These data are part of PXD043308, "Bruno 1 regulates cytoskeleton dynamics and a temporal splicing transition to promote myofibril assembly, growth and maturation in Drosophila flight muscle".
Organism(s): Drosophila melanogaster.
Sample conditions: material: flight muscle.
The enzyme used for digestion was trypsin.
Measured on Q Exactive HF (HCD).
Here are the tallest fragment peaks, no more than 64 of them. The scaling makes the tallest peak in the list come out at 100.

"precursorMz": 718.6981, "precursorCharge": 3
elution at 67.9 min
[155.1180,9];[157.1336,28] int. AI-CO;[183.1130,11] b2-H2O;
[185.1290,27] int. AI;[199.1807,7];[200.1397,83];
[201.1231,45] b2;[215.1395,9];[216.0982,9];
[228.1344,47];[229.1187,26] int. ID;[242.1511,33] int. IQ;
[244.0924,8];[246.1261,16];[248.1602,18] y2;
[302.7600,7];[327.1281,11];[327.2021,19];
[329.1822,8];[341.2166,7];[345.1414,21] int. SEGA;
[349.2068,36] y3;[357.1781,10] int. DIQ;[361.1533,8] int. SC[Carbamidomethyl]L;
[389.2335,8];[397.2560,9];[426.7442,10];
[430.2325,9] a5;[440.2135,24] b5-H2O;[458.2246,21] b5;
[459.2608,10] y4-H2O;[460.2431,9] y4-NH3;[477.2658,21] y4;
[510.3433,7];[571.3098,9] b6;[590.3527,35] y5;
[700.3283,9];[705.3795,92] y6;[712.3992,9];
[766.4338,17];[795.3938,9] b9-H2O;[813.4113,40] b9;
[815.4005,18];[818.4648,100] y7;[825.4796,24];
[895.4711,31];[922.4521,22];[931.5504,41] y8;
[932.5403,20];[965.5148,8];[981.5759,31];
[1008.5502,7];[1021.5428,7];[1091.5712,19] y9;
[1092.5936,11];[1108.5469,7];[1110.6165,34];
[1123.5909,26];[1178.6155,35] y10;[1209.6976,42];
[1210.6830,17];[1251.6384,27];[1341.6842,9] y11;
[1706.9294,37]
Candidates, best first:
#1 ISEGAIGNAYSC[Carbamidomethyl]LIDIQTTK (99%)
PTMs: carbamidomethylation on C12; Theoretical neutral mass: 2153.0674 Da; Error: +2.3 ppm; Backbone bonds with an ion: 13 of 19; Protein: Leucine-rich PPR motif-containing protein, mitochondrial (bsf, Q9VJ86); Species: Drosophila melanogaster; Stretches of unproven order: I1-S2, E3-A5, G7-A9, T19-K20
Likely also present: NIVEGVLSDIHIK, 2+, precursor 718.91. Ions: b2 228.1344, b3 327.2021, y3 397.2560, y4 510.3433, y6 712.3992, y7 825.4796, y9 981.5759, y10 1110.6165